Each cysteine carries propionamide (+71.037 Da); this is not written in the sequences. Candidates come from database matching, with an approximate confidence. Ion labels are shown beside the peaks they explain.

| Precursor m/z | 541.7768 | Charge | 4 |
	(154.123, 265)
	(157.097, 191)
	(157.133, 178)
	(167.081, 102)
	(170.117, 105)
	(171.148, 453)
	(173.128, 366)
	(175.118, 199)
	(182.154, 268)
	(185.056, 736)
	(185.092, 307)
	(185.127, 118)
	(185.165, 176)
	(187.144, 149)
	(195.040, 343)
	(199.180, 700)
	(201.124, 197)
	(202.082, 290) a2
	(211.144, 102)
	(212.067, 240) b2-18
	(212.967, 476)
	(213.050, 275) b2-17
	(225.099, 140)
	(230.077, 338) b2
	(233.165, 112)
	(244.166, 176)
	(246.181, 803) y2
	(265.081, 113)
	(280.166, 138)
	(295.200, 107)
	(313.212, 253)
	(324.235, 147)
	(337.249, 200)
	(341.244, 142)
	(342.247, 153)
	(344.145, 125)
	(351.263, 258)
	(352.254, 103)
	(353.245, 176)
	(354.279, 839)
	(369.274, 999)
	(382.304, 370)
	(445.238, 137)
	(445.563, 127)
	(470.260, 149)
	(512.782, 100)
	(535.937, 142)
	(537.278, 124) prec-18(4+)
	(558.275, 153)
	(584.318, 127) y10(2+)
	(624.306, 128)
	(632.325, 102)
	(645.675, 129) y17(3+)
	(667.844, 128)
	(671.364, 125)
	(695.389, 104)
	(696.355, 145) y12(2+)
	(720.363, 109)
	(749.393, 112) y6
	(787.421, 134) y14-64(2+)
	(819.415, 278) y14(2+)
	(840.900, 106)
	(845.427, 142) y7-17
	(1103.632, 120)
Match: DNPSIFVHSPHALM(ox)LQDVK (very likely)
Mods: oxidation on M14
Share of listed intensity explained: 21%
Backbone bonds with an ion: 6 of 18
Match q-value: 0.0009
From protein: Lipopolysaccharide-responsive and beige-like anchor protein (LRBA, A0A3Q1MGD3)
Location: 439-457
Taxon: Bos taurus
Precursor neutral mass: 2163.078 Da

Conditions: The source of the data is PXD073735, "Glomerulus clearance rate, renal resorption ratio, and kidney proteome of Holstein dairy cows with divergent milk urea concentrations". Derived from Bos taurus. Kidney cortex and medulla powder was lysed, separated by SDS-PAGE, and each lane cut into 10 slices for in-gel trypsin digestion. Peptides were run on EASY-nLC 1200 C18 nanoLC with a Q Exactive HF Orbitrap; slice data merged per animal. Recorded for this sample: strain: German Holstein; material: kidney cortex and medulla; medium: total mixed ration, 15% crude protein. The proteins were cleaved with trypsin. Measurements were performed with Q Exactive HF as the instrument.